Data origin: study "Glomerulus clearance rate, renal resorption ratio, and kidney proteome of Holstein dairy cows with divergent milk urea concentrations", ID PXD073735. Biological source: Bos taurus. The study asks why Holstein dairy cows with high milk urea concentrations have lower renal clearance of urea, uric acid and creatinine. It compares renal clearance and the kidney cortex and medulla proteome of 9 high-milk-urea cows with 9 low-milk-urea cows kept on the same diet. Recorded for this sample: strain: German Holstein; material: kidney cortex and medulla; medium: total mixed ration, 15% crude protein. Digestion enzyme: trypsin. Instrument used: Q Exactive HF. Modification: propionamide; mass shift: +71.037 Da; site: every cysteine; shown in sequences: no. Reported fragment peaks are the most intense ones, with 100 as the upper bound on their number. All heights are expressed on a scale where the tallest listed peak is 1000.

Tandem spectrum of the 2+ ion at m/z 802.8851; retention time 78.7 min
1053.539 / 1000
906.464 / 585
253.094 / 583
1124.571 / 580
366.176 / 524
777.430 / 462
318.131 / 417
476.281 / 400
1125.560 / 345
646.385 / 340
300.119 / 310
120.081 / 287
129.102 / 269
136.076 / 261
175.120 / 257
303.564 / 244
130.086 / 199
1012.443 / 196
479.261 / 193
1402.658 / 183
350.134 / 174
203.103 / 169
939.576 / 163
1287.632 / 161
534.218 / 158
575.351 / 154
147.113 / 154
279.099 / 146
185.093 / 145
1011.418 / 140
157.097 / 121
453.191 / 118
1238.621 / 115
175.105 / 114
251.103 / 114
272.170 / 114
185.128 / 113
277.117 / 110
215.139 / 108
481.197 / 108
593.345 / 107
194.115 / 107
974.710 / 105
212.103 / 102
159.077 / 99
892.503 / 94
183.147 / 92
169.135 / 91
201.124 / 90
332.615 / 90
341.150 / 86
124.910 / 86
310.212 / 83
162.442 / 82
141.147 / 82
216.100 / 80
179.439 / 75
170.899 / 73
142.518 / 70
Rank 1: TTDYAFEMAVSTIR
Match confidence: high
Mods: none; Formula: C70H109N17O24S; Theoretical neutral mass: 1603.7552 Da; Error: +0.3 ppm; Bond coverage: 10 of 13; Species: Bos taurus; Neutral mass: 1603.756 Da
Fragment annotation: [(175.12, "y1"), (476.28, "y4"), (575.35, "y5"), (646.39, "y6"), (777.43, "y7"), (906.46, "y8"), (1053.54, "y9"), (1124.57, "y10"), (1287.63, "y11"), (1402.66, "y12"), (203.10, "b2"), (318.13, "b3"), (481.20, "b4"), (185.09, "b2-H2O"), (300.12, "b3-H2O"), (534.22, "b5-H2O"), (175.11, "a2"), (215.14, "internal TI"), (251.10, "internal DY-CO"), (277.12, "internal FE"), (279.10, "internal DY"), (350.13, "internal DYA"), (120.08, "immonium F"), (136.08, "immonium Y")]